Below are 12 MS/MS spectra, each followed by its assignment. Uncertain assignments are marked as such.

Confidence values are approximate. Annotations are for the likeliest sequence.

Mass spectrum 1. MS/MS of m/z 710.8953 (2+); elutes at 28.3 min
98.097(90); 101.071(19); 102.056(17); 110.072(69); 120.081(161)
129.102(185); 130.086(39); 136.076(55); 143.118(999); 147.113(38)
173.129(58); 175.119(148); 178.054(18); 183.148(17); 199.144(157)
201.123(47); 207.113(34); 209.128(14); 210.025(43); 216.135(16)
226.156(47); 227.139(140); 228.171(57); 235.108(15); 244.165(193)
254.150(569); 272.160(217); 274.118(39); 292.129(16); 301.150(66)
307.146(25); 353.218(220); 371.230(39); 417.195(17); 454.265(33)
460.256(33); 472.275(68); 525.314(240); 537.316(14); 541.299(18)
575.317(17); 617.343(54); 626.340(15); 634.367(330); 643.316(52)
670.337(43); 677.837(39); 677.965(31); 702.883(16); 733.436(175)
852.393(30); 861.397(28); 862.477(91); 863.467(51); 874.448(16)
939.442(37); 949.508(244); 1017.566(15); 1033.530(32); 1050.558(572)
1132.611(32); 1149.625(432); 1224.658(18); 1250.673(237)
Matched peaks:
y1	175.119
y4	537.316
y5	634.367
y6	733.436
y7	862.477
y8	949.508
y9	1050.558
y10	1149.625
y10 2+	575.317
y11	1250.673
b2	272.160
b3	371.230
b4	472.275
y5-NH3	617.343
y9-NH3	1033.530
b2-H2O	254.150
b3-H2O	353.218
b4-H2O	454.265
b5-H2O	541.299
b6-H2O	670.337
a1	143.118
a2	244.165
int TV-CO	173.129
int TV	201.123
int FS-CO	207.113
int SK	216.135
int FS	235.108
int VTSE	417.195
int PFSK	460.256
Imm-E	102.056
Imm-F	120.081
Proposed peptides:
1. [+57.0215]-ITVTSEVPFSKR: 80%

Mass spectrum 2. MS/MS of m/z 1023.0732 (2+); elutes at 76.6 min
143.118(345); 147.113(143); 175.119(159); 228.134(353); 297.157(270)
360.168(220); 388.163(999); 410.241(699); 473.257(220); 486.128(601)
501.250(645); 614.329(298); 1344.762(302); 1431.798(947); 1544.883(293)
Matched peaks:
y1	147.113
y14	1344.762
y15	1431.798
y16	1544.883
b2	228.134
b3	388.163
b4	501.250
b5	614.329
a1	143.118
a3	360.168
Proposed peptides:
1. [+57.0215]-IGC[+57.0215]LLSGGLDSSLVAATLLK: 40%

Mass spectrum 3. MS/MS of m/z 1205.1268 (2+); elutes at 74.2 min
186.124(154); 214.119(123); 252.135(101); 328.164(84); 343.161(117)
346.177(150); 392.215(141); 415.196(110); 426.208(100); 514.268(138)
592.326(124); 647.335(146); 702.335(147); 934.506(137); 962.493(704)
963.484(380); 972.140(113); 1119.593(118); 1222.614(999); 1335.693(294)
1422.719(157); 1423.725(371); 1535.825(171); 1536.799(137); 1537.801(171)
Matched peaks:
y5	647.335
y8	962.493
y10	1222.614
y11	1335.693
y12	1422.719
y13	1535.825
b2	214.119
b3	343.161
a2	186.124
int PFT-H2O	328.164
int PFT	346.177
Proposed peptides:
1. NVEPFTSVLSLPYPFASE[+57.0215]INK: 30%
2. NVEPFTSVLSLPYPFASEINK[+57.0215]: 10%

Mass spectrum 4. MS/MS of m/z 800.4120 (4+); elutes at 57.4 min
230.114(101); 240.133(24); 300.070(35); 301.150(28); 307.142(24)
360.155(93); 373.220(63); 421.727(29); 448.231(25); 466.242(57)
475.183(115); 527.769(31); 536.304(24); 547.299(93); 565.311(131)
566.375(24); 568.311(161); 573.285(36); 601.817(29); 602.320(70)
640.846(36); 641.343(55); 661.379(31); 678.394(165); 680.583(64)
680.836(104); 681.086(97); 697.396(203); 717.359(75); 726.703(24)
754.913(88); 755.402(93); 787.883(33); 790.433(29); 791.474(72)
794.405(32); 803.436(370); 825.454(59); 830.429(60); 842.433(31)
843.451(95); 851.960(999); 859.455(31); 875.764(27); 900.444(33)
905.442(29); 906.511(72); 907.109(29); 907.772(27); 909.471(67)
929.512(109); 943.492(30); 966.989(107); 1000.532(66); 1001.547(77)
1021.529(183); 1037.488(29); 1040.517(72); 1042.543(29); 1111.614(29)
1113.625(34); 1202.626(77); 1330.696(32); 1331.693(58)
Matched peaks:
y3	373.220
y7 2+	421.727
y9 2+	527.769
y11 2+	640.846
y12 2+	697.396
y13 2+	754.913
y14 2+	803.436
y15 2+	851.960
y15 3+	568.311
y16 2+	909.471
y17 2+	966.989
y18 2+	1040.517
b4	466.242
b5	565.311
b6	678.394
b7	791.474
b8	906.511
b9	1021.529
y9-NH3	1037.488
y15-NH3 2+	843.451
b4-H2O	448.231
b5-H2O	547.299
b14-H2O 2+	787.883
int DPF	360.155
int DDPF	475.183
y11 2+ isotope	641.343
Proposed peptides:
1. INHTVILDDPFDDPPDLLIPDRSPEPTR at M+1: 99%
Modified residues: none
Elemental formula: C142H221N37O47
Cleavages seen: 17 of 27
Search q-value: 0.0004
Order not fixed by the main ion series: I1-T4, P20-D21, R22-E25, P26-R28

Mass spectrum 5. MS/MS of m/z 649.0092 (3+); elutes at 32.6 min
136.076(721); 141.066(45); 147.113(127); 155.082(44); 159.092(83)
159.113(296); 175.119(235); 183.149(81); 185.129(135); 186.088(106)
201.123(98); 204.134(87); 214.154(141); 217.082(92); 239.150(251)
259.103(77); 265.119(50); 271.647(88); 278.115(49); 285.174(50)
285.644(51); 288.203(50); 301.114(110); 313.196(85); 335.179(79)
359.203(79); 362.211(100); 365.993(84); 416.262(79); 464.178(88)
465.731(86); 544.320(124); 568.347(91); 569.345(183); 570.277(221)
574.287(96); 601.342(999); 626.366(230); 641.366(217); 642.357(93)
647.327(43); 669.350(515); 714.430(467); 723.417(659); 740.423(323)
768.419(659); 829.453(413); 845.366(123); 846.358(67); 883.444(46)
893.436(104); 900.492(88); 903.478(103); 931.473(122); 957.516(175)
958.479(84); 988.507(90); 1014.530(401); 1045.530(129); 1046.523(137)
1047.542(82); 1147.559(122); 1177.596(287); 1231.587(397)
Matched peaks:
y1	175.119
y2	288.203
y3	416.262
y4	544.320
y5	601.342
y6	714.430
y7	829.453
y8	900.492
y9	957.516
y10	1014.530
y11	1177.596
b2	313.196
b4	570.277
b4 2+	285.644
b5	669.350
b5 2+	335.179
b6	768.419
b7	931.473
b8	988.507
b9	1045.530
b11	1231.587
a6	740.423
int GQ	186.088
int YGG	278.115
int GGAD	301.114
Imm-Y	136.076
Proposed peptides:
1. [+57.0215]-VRPC[+57.0215]VVYGGADIGQQIR: 65%

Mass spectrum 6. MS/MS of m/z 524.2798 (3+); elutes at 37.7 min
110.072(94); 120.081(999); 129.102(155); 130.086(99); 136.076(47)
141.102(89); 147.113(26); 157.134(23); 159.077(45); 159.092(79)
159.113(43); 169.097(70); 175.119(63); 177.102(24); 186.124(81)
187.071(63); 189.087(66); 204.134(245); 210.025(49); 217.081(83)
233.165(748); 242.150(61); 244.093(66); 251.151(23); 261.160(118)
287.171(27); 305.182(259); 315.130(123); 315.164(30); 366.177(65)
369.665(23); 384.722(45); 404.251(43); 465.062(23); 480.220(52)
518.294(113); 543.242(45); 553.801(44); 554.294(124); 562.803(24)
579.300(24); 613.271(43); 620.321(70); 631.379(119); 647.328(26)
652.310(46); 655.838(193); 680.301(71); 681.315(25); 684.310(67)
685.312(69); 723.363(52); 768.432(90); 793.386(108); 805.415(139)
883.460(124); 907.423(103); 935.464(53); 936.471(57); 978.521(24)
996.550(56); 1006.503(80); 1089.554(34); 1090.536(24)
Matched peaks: no ion series assigned
Proposed peptides: unassigned

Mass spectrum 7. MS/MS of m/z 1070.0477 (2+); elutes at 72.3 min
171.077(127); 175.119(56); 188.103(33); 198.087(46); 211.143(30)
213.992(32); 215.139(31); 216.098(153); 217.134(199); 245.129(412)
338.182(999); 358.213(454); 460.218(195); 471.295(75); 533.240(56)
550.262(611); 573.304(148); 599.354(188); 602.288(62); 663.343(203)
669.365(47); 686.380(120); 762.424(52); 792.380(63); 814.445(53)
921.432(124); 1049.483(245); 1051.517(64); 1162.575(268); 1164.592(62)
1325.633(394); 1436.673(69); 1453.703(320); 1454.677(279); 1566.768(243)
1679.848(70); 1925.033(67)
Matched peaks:
y1	175.119
y2	338.182
y4	550.262
y5	663.343
y6	792.380
y7	921.432
y8	1049.483
y9	1162.575
y10	1325.633
y11	1453.703
y12	1566.768
y13	1679.848
b2	216.098
b4	460.218
b5	573.304
b6	686.380
b7	814.445
y4-NH3	533.240
y11-NH3	1436.673
b2-H2O	198.087
a2	188.103
int IP	211.143
int PF-CO	217.134
int PF	245.129
int PFL	358.213
int PFLL	471.295
int PFLLQ	599.354
Proposed peptides:
1. [+57.0215]-ASPFLLQYIQEEIPDYR: 70%

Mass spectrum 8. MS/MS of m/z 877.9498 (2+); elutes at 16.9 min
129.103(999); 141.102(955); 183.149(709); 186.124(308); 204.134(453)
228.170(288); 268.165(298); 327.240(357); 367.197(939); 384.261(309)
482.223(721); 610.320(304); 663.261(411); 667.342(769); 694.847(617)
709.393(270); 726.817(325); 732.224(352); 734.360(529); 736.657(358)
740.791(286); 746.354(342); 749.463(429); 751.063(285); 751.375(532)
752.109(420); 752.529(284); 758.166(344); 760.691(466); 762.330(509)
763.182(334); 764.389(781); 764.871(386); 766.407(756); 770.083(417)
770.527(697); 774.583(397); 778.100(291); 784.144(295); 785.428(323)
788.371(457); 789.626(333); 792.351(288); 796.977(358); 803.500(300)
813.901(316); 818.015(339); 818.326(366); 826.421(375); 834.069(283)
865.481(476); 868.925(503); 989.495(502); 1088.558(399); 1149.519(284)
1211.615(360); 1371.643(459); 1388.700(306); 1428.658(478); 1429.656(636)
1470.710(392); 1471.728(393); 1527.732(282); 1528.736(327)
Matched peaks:
y2	204.134
y3	367.197
y4	482.223
y5	667.342
y6	766.407
y7	865.481
y10	1211.615
y11	1371.643
y12	1428.658
y13	1527.732
y14 2+	813.901
b2	228.170
b3	327.240
b4	384.261
b9	989.495
b10	1088.558
b12	1388.700
b12 2+	694.847
y1-H2O	129.103
y2-H2O	186.124
y12 isotope	1429.656
y13 isotope	1528.736
Proposed peptides:
1. KVVGC[+57.0215]SC[+57.0215]VVVK[+57.0215]DYGK: 70%

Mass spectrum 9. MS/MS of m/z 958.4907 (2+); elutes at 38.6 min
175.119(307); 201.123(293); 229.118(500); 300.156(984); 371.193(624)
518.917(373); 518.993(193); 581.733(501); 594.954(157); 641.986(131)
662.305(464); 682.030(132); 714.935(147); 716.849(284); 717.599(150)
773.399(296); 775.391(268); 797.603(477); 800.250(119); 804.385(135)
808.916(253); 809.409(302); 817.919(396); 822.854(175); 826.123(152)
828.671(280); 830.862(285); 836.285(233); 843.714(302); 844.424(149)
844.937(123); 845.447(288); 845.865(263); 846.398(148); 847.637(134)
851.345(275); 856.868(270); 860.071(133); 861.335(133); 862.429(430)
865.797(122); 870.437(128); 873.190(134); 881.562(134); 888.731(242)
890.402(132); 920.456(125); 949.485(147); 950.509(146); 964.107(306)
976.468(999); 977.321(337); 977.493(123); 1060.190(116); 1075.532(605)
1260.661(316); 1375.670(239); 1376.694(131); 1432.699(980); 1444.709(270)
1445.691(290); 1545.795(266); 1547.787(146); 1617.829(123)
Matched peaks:
y1	175.119
y6	662.305
y7	775.391
y8	862.429
y9	976.468
y10	1075.532
y11	1260.661
y12	1375.670
y13	1432.699
y13 2+	716.849
y14	1545.795
y14 2+	773.399
y15 2+	808.916
y16 2+	844.424
b2	229.118
b3	300.156
b4	371.193
a2	201.123
precursor-H2O 2+	949.485
Proposed peptides:
1. DLAALGDK[+57.0215]VNSLGETAER: 70%

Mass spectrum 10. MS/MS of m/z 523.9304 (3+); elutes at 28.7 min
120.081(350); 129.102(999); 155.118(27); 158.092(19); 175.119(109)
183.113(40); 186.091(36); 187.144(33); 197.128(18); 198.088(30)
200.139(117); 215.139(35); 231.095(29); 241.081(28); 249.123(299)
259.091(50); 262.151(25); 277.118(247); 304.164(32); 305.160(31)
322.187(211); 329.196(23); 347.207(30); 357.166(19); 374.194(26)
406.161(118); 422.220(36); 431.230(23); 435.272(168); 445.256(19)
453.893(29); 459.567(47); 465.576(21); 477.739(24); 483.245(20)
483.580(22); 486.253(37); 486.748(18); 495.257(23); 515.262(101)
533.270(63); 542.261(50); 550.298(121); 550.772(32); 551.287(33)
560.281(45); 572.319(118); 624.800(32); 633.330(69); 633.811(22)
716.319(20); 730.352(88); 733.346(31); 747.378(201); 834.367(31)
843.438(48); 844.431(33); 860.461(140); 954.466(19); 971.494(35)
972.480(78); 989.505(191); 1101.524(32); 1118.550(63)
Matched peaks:
y1	175.119
y2	322.187
y3	435.272
y4	550.298
b2	200.139
b3	347.207
b4	533.270
b10 2+	624.800
y1-NH3	158.092
y2-NH3	305.160
b2-NH3	183.113
b3-H2O	329.196
b4-H2O	515.262
Imm-F	120.081
Proposed peptides:
1. AKFE[+57.0215]ELNMDLFR: 60%
2. AKFEELNM[+57.0215]DLFR: 10%

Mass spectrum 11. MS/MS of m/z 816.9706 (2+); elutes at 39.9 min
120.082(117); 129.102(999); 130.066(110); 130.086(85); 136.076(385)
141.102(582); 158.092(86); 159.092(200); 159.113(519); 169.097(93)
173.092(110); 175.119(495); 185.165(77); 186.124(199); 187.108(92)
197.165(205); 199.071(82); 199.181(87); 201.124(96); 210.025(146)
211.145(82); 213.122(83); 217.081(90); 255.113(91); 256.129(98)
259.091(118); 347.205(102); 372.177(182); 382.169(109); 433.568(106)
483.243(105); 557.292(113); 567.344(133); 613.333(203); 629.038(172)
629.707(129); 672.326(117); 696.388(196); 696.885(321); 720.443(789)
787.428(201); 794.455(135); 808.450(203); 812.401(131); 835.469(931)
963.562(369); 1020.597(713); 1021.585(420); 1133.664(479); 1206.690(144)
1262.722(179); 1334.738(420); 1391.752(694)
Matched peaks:
y1	175.119
y3	347.205
y6	720.443
y7	835.469
y8	1020.597
y9	1133.664
y9 2+	567.344
y10	1262.722
y11	1391.752
y11 2+	696.388
y1-NH3	158.092
b4-NH3	483.243
precursor-NH3 2+	808.450
int IEE	372.177
int EEIK[+57.0215]	557.292
Imm-F	120.082
y11 2+ isotope	696.885
Proposed peptides:
1. KIEEIK[+57.0215]DFLLTAR: 70%

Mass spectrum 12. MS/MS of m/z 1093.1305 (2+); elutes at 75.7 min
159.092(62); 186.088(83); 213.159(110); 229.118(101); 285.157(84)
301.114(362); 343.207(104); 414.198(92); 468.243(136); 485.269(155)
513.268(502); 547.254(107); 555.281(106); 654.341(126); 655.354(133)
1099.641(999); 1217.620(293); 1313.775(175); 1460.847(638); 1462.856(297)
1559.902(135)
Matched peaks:
y10	1099.641
y12	1313.775
y13	1460.847
y14	1559.902
b2	229.118
b4	414.198
b5	513.268
int GQ	186.088
int VL	213.159
int GQV	285.157
int N[+0.9840]GQ	301.114
int PLTDQ	555.281
Proposed peptides:
1. LN[+0.9840]GQVLVFTLPLTDQVSVIK: 85%
Modified residues: deamidation on N2
Elemental formula: C101H169N23O30
Cleavages seen: 7 of 19
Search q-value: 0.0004
Order not fixed by the main ion series: L1-N2, G3-Q4, T9-L10, P11-K20

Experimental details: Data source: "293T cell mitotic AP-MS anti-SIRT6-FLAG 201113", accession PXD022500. Sample origin: Homo sapiens. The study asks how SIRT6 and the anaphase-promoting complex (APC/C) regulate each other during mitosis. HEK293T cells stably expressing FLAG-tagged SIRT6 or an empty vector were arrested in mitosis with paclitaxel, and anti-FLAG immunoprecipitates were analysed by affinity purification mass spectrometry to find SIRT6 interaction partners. Experimental condition: strain: HEK293T; material: cells; treatment: paclitaxel (mitotic arrest); time: mitosis; medium: DMEM with 10% fetal bovine serum; extract: anti-FLAG immunoprecipitation, in-gel digest. Proteins were cut into peptides with trypsin. Spectra from Q Exactive HF, fragmentation method HCD.